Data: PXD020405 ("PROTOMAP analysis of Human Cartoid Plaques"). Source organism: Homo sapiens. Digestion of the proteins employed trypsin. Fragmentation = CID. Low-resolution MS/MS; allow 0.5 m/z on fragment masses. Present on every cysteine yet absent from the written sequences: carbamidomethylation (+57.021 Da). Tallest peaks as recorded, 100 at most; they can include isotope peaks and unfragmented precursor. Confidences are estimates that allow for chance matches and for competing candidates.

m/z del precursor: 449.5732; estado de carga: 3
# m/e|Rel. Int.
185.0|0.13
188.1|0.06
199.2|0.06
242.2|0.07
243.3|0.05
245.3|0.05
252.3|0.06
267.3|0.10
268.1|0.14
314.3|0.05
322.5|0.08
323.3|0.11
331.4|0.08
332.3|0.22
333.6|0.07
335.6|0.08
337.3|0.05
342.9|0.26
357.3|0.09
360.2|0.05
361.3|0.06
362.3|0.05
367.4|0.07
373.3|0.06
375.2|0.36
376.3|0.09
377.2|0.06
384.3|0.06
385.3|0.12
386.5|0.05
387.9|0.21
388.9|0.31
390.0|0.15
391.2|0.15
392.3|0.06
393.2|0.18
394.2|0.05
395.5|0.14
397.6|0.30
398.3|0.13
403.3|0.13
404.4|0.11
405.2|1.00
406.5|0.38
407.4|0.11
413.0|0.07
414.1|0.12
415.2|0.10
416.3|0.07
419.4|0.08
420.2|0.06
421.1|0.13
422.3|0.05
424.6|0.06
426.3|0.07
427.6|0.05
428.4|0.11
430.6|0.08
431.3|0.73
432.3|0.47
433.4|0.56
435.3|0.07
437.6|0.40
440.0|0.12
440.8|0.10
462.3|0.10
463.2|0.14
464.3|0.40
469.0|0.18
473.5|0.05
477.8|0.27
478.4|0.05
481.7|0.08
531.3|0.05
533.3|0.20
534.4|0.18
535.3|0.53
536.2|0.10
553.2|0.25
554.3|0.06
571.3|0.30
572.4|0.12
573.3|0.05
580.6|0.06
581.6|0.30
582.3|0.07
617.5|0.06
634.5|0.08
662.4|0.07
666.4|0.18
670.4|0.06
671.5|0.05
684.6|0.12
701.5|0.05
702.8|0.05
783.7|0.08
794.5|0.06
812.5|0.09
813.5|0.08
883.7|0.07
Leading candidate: ERREIQAWMK (tentative, 55%); alternatively something unlisted (tentative, 45%)
Neutral mass: 1345.698 Da
Labelled peaks:
| m/z | ion |
|---|---|
| 433.4 | b7-18^2 |
| 535.3 | y4 |
| 464.3 | y3 |
| 406.5 | b6^2 or y9^3 |
| 388.9 | y6^2 |
| 571.3 | b4 |
| 342.9 | b5^2 |
| 553.2 | b4-18 |
| 332.3 | y5^2 |
| 666.4 | b5-18 |
| 268.1 | b2-18 or y4^2 |
| 572.4 | b4 13C |
| 684.6 | b5 |
| 536.2 | y4 13C |
| 812.5 | b6 |
| 531.3 | y8^2 |